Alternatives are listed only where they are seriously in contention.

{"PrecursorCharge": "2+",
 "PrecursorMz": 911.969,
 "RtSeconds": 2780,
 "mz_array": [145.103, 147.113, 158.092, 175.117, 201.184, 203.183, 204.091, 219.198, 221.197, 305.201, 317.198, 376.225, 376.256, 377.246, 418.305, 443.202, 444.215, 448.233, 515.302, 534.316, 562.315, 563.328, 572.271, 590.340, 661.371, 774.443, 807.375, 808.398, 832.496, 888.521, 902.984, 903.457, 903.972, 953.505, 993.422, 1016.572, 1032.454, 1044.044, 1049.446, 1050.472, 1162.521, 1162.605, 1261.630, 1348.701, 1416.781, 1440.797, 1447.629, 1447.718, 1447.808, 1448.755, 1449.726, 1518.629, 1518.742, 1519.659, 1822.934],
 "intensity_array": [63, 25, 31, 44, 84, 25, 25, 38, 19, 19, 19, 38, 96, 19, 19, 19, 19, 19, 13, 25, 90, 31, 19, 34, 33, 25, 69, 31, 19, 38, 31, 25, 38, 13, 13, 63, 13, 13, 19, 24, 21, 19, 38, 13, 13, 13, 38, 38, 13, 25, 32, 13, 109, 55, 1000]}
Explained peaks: {"precursor": 1822.934, "b1": 376.256, "b3": 562.315, "y7": 807.375, "b7": 1016.572, "y1": 175.117, "b6": 888.521, "y11": 1261.630, "y13": 1447.718, "b4": 661.371, "y1-NH3": 158.092, "precursor-H2O²⁺": 902.984, "a3": 534.316, "precursor-NH3²⁺": 903.457, "y3": 317.198, "y4": 448.233, "y9-NH3": 1032.454}
ID: [iTRAQ8plex]-AGEVINQPMMMAAR (0.99)
Intensity explained: 61%
Bond coverage: 8 of 13
Residues the ladder does not order: G2-E3, I5-N6, P8-M10

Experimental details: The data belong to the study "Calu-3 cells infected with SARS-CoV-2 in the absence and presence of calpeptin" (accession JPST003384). Sample species: Homo sapiens. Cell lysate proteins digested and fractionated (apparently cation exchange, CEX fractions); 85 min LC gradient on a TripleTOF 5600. Conditions of this sample: strain: Calu-3; material: cells. The sample was digested using trypsin. For these measurements the instrument was TripleTOF 5600.